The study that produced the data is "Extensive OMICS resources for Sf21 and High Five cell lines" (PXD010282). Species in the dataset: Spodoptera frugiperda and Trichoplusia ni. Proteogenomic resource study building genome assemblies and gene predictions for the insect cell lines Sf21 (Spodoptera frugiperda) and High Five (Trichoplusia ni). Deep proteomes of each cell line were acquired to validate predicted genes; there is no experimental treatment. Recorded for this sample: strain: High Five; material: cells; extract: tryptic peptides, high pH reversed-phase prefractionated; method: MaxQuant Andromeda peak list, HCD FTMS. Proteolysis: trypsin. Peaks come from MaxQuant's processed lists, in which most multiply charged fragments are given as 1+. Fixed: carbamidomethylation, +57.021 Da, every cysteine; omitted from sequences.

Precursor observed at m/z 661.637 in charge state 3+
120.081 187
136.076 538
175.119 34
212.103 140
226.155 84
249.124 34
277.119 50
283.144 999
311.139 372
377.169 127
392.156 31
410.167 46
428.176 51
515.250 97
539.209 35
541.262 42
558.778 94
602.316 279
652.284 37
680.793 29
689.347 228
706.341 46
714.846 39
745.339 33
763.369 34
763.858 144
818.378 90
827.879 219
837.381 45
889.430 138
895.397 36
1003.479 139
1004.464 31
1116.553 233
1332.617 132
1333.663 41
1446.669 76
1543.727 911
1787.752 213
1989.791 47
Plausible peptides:
  YFEPNSELNAESPKKDD, confident, 99%
Modifications: none
Elemental formula: C86H127N21O33
Calculated monoisotopic mass: 1981.8905 Da
Species: Trichoplusia ni
Observed mass: 1981.889 Da
Order not fixed by the main ion series: Y1-F2, S6-E7, P13-K14, K15-D17
Peak assignments: immonium F 120.081; immonium Y 136.076; int(PN) 212.103; int(PK) 226.155; int(FE-CO) 249.124; int(FE) 277.119; a2 283.144; b2 311.139; y3 377.169; int(EPNS) 428.176; y14(3+) 515.250; int(PNSEL) 541.262; y10(2+) 558.778; y5 602.316; y6 689.347; y13-H2O(2+) 714.846; y14-H2O(2+) 763.369; y14-NH3(2+) 763.858; y7 818.378; y15-H2O(2+) 827.879; y8 889.430; y9 1003.479; y10 1116.553; y12 1332.617; y13 1446.669; y14 1543.727